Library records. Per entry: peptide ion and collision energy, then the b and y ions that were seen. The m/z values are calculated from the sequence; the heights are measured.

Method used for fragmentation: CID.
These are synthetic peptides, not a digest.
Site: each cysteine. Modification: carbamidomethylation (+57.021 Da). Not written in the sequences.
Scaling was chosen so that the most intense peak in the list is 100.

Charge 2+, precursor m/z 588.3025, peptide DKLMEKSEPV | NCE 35
1060.571, 1 = y9; 1058.519, 1 = b9; 961.466, 100 = b8; 932.476, 79 = y8; 832.423, 5 = b7;
819.392, 91 = y7; 745.391, 14 = b6; 688.351, 39 = y6; 617.296, 13 = b5; 559.309, 21 = y5;
530.789, 67 = y9²⁺; 529.763, 27 = b9²⁺; 488.254, 17 = b4; 481.237, 5 = b8²⁺; 431.214, 1 = y4;
416.715, 1 = b7²⁺; 373.199, 2 = b6²⁺; 357.213, 24 = b3; 344.679, 1 = y6²⁺; 344.182, 1 = y3;
309.152, 1 = b5²⁺; 280.158, 1 = y5²⁺; 244.129, 17 = b2; 215.139, 48 = y2

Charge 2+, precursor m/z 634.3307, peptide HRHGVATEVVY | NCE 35
1130.595, 1 = y10; 1086.580, 1 = b10; 987.512, 6 = b9; 974.494, 5 = y9; 888.443, 4 = b8;
837.435, 1 = y8; 780.414, 1 = y7; 759.401, 1 = b7; 681.345, 1 = y6; 658.353, 3 = b6;
610.308, 1 = y5; 587.316, 5 = b5; 565.801, 1 = y10²⁺; 543.794, 100 = b10²⁺; 509.261, 1 = y4;
494.260, 85 = b9²⁺; 488.248, 2 = b4; 487.751, 1 = y9²⁺; 444.725, 28 = b8²⁺; 431.226, 2 = b3;
380.218, 2 = y3; 380.204, 2 = b7²⁺; 329.680, 1 = b6²⁺; 294.167, 6 = b2; 294.162, 6 = b5²⁺;
281.150, 2 = y2; 182.081, 1 = y1

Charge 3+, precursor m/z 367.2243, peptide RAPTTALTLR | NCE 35
812.462, 1 = b8; 711.415, 2 = b7; 674.420, 1 = y6; 598.331, 32 = b6; 573.372, 10 = y5;
527.294, 30 = b5; 502.335, 72 = y4; 472.282, 1 = y9²⁺; 463.277, 3 = b9²⁺; 426.246, 8 = b4;
406.735, 33 = b8²⁺; 389.251, 78 = y3; 356.211, 100 = b7²⁺; 337.713, 9 = y6²⁺; 325.198, 1 = b3;
299.669, 30 = b6²⁺; 288.203, 17 = y2; 287.190, 19 = y5²⁺; 264.150, 3 = b5²⁺; 251.671, 26 = y4²⁺;
228.146, 2 = b2; 213.627, 2 = b4²⁺; 195.129, 2 = y3²⁺; 175.119, 4 = y1; 163.103, 1 = b3²⁺

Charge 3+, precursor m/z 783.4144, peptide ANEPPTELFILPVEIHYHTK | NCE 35
1609.910, 1 = y13; 1496.826, 1 = y12; 1421.767, 1 = b13; 1349.758, 1 = y11; 1322.699, 1 = b12;
1236.674, 1 = y10; 1225.646, 3 = b11; 1139.099, 3 = y19²⁺; 1123.589, 8 = y9; 1112.562, 2 = b10;
1101.565, 3 = b19²⁺; 1082.078, 53 = y18²⁺; 1051.041, 1 = b18²⁺; 1026.537, 2 = y8; 999.478, 2 = b9;
982.512, 2 = b17²⁺; 969.030, 100 = y16²⁺; 927.468, 1 = y7; 920.504, 18 = y15²⁺; 900.980, 1 = b16²⁺;
869.980, 8 = y14²⁺; 852.410, 3 = b8; 805.459, 35 = y13²⁺; 798.426, 3 = y6; 748.917, 16 = y12²⁺;
739.326, 5 = b7; 685.342, 6 = y5; 675.382, 11 = y11²⁺; 618.840, 14 = y10²⁺; 610.283, 3 = b6;
562.298, 7 = y9²⁺; 548.283, 2 = y4; 509.235, 1 = b5; 464.238, 3 = y7²⁺; 412.183, 1 = b4;
399.716, 2 = y6²⁺; 385.219, 2 = y3; 343.174, 1 = y5²⁺; 315.130, 32 = b3; 248.160, 1 = y2

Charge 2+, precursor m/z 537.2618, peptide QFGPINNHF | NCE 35
945.458, 1 = y8; 908.437, 7 = b8; 798.389, 59 = y7; 771.378, 1 = b7; 741.368, 19 = y6;
657.336, 2 = b6; 644.315, 13 = y5; 543.293, 1 = b5; 531.231, 81 = y4; 473.233, 6 = y8²⁺;
454.722, 24 = b8²⁺; 430.208, 1 = b4; 417.188, 50 = y3; 399.698, 100 = y7²⁺; 371.188, 48 = y6²⁺;
333.156, 8 = b3; 322.661, 1 = y5²⁺; 303.145, 27 = y2; 276.134, 20 = b2; 266.119, 1 = y4²⁺;
166.086, 9 = y1

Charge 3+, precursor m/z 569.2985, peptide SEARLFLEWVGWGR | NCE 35
1288.668, 1 = b11; 1231.647, 1 = b10; 1132.579, 5 = b9; 1002.516, 1 = y8; 946.499, 10 = b8;
889.432, 3 = y7; 817.457, 5 = b7; 809.928, 1 = y13²⁺; 766.388, 2 = b13²⁺; 760.389, 43 = y6;
745.407, 6 = y12²⁺; 737.878, 4 = b12²⁺; 709.888, 1 = y11²⁺; 704.373, 4 = b6; 644.838, 18 = b11²⁺;
631.838, 2 = y10²⁺; 616.327, 88 = b10²⁺; 575.296, 4 = y9²⁺; 574.310, 3 = y5; 557.304, 9 = b5;
501.761, 3 = y8²⁺; 475.241, 100 = y4; 473.753, 13 = b8²⁺; 445.219, 3 = y7²⁺; 444.220, 2 = b4;
418.220, 14 = y3; 409.232, 4 = b7²⁺; 380.698, 7 = y6²⁺; 352.690, 1 = b6²⁺; 288.119, 4 = b3;
287.658, 4 = y5²⁺; 279.156, 1 = b5²⁺; 238.124, 1 = y4²⁺; 232.140, 3 = y2; 222.614, 1 = b4²⁺;
217.082, 1 = b2; 209.614, 1 = y3²⁺; 175.119, 1 = y1

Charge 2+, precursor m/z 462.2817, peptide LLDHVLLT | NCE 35
810.472, 1 = y7; 804.498, 100 = b7; 697.388, 8 = y6; 691.414, 47 = b6; 582.361, 1 = y5;
578.330, 6 = b5; 479.261, 1 = b4; 445.302, 1 = y4; 405.740, 1 = y7²⁺; 402.753, 29 = b7²⁺;
349.198, 1 = y6²⁺; 346.234, 3 = y3; 346.211, 3 = b6²⁺; 342.202, 1 = b3; 233.150, 17 = y2;
227.175, 4 = b2

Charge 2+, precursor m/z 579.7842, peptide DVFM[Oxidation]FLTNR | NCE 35
1043.534, 1 = y8; 984.450, 2 = b8; 944.466, 17 = y7; 870.407, 7 = b7; 797.397, 18 = y6;
769.359, 25 = b6; 656.275, 11 = b5; 650.362, 32 = y5; 522.271, 2 = y8²⁺; 509.206, 14 = b4;
503.294, 20 = y4; 472.737, 100 = y7²⁺; 399.202, 2 = y6²⁺; 390.210, 42 = y3; 362.171, 6 = b3;
325.685, 1 = y5²⁺; 289.162, 11 = y2; 252.150, 1 = y4²⁺; 215.103, 5 = b2; 175.119, 1 = y1

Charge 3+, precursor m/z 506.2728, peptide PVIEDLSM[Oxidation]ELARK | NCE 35
1214.597, 1 = b11; 1207.599, 1 = y10; 1143.560, 1 = b10; 1078.556, 1 = y9; 1030.476, 1 = b9;
963.529, 1 = y8; 901.434, 1 = b8; 850.445, 1 = y7; 763.413, 2 = y6; 754.398, 1 = b7;
710.379, 20 = y12²⁺; 685.853, 2 = b12²⁺; 667.366, 2 = b6; 660.845, 100 = y11²⁺; 616.378, 3 = y5;
604.303, 13 = y10²⁺; 554.282, 4 = b5; 539.782, 5 = y9²⁺; 487.335, 8 = y4; 482.268, 7 = y8²⁺;
439.255, 1 = b4; 425.726, 3 = y7²⁺; 382.210, 2 = y6²⁺; 374.251, 2 = y3; 310.213, 1 = b3;
308.692, 1 = y5²⁺; 303.214, 1 = y2; 244.171, 1 = y4²⁺; 197.128, 8 = b2; 147.113, 1 = y1

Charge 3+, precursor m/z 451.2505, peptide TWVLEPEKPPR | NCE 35
965.541, 1 = y8; 855.425, 1 = b7; 852.457, 1 = y7; 726.382, 1 = b6; 723.415, 1 = y6;
629.329, 1 = b5; 626.362, 2 = y5; 625.848, 2 = y10²⁺; 589.316, 1 = b10²⁺; 540.790, 1 = b9²⁺;
532.809, 100 = y9²⁺; 500.287, 1 = b4; 497.319, 1 = y4; 492.263, 1 = b8²⁺; 483.274, 14 = y8²⁺;
426.732, 2 = y7²⁺; 387.203, 2 = b3; 369.224, 1 = y3; 362.211, 2 = y6²⁺; 288.134, 21 = b2;
249.163, 1 = y4²⁺; 185.116, 1 = y3²⁺; 175.119, 1 = y1